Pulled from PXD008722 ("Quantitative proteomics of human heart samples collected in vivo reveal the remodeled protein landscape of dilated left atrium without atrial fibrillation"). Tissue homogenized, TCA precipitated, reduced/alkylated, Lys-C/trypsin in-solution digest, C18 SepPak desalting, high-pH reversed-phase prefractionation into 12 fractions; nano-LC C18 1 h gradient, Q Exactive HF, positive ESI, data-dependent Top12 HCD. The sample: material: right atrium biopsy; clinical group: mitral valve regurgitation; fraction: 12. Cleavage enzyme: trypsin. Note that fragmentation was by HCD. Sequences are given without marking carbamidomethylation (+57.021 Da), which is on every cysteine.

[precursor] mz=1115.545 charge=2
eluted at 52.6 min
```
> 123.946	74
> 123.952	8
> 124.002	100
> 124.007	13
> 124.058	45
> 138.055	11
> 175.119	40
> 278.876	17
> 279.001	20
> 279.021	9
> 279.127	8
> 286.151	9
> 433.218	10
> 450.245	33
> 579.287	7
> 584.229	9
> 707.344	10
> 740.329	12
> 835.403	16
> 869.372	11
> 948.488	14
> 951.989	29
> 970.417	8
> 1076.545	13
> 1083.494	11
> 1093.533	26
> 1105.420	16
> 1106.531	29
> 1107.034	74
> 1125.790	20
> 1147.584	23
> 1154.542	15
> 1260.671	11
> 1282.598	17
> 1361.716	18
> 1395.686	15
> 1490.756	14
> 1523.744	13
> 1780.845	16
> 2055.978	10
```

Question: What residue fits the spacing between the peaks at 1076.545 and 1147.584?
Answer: gap=71.039; residue=alanine (A); residue mass=71.037

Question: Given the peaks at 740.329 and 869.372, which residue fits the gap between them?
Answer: The spacing of 129.043 matches glutamate (E), whose residue mass is 129.043.

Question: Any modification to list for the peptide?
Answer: Yes, it carries cyclisation to pyroglutamate on the N-terminus.

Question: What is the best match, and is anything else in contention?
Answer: (pyro)-QSEQQRETLAQLQQEFQR (high, 99%)

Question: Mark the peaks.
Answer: 175.119: y1; 286.151: y2-NH3; 433.218: y3-NH3; 450.245: y3; 579.287: y4; 584.229: b5; 707.344: y5; 740.329: b6; 835.403: y6; 869.372: b7; 948.488: y7; 951.989: y15++; 970.417: b8; 1076.545: y8; 1083.494: b9; 1106.531: p-H2O++; 1107.034: p-NH3++; 1147.584: y9; 1154.542: b10; 1260.671: y10; 1282.598: b11; 1361.716: y11; 1395.686: b12; 1490.756: y12; 1523.744: b13; 1780.845: b15; 2055.978: b17

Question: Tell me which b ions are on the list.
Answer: b5, b6, b7, b8, b9, b10, b11, b12, b13, b15 and b17.

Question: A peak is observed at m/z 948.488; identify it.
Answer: m/z 948.488, ion y7, the last 7 residues (LQQEFQR), charge 1+.